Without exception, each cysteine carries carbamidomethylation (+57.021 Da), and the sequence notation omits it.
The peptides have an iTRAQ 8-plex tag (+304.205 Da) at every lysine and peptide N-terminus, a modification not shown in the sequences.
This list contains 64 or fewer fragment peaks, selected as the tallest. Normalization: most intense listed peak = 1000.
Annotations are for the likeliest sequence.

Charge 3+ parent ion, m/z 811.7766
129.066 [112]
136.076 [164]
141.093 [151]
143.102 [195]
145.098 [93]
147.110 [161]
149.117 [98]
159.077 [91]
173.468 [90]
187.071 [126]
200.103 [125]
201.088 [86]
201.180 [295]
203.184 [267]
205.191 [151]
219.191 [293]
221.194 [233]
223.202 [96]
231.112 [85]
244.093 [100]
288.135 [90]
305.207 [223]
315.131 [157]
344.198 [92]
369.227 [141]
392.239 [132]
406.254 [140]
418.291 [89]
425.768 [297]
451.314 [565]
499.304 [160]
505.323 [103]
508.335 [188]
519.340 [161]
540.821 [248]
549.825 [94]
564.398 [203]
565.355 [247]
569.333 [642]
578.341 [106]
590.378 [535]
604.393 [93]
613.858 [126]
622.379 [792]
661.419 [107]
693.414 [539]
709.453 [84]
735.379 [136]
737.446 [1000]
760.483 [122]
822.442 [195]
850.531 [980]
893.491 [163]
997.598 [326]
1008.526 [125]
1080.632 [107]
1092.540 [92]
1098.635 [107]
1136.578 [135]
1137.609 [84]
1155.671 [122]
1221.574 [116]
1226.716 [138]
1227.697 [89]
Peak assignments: 129.066 = internal GA, 159.077 = internal TG, 187.071 = internal AD, 200.103 = internal GAA, 201.088 = internal AE, 244.093 = internal GAD, 315.131 = internal AGAD, 406.254 = b1, 451.314 = y1, 508.335 = y2, 519.340 = b2, 565.355 = y3, 590.378 = b3, 622.379 = y4, 693.414 = y5, 709.453 = a4, 737.446 = b4, 822.442 = y6, 850.531 = b5, 893.491 = y7, 997.598 = b6, 1008.526 = y8, 1080.632 = b7-H2O, 1098.635 = b7, 1136.578 = y10, 1155.671 = b8, 1226.716 = b9
Possible peptides:
1. TLAFLFTGAAGADAEAGGGK (confidence 0.99)
PTMs: only the fixed ones | Elemental formula: C95[13C]14H173N27[15N]2O33 | Intensity explained: 56% | Cleavages seen: 18 of 19 | Precursor neutral mass: 2432.308 Da

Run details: The sample was prepared from Sus scrofa domesticus. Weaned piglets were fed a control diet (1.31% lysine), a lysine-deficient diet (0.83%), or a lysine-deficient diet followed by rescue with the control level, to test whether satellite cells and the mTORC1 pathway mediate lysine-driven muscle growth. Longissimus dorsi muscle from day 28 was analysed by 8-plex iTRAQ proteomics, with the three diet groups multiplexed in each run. Conditions of this sample: run type: fraction series; strain: Duroc x Landrace x Large White crossbred; material: longissimus dorsi skeletal muscle; multiplexed diets: control (1.31% lysine), lysine deficiency (0.83% lysine), lysine rescue, pooled reference; fraction: 8. Digestion was done with trypsin. Which instrument and fragmentation? Orbitrap Fusion and HCD.